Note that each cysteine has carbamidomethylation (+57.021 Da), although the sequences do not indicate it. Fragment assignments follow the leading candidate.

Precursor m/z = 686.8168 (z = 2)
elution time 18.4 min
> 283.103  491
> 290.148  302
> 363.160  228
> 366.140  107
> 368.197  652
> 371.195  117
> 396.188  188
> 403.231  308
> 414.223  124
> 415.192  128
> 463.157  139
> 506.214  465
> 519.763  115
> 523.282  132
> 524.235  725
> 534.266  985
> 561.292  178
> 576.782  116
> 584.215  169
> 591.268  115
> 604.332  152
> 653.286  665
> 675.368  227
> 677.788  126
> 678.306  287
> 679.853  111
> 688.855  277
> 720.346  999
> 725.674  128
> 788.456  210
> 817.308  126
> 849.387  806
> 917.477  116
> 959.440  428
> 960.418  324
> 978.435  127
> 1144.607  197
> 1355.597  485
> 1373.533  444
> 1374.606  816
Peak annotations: {"y2+ +DR": 290.148, "y3+ +I": 403.231, "y4+ +M": 534.266, "y5+ +W": 720.346, "y6+ +E": 849.387, "b3+ +[Glu->pyro-Glu]-EGN": 283.103, "b4+ +L": 396.188, "b6+ +QE": 653.286, "y7-H2O+": 959.440, "y7-NH3+": 960.418, "p-NH3++": 678.306}
Putative IDs:
  [Glu->pyro-Glu]-EGNLQEWMIDR - 0.75
Measured neutral mass: 1371.619 Da

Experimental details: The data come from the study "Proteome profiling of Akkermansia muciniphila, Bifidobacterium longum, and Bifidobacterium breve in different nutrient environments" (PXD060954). Sampled organism(s): Akkermansia muciniphila ATCC BAA-835. Experimental condition: strain: ATCC BAA-835; treatment: monoculture; medium: BHI base medium; material: cell pellet; time: 24 h. Enzyme: trypsin. Source instrument: timsTOF Pro.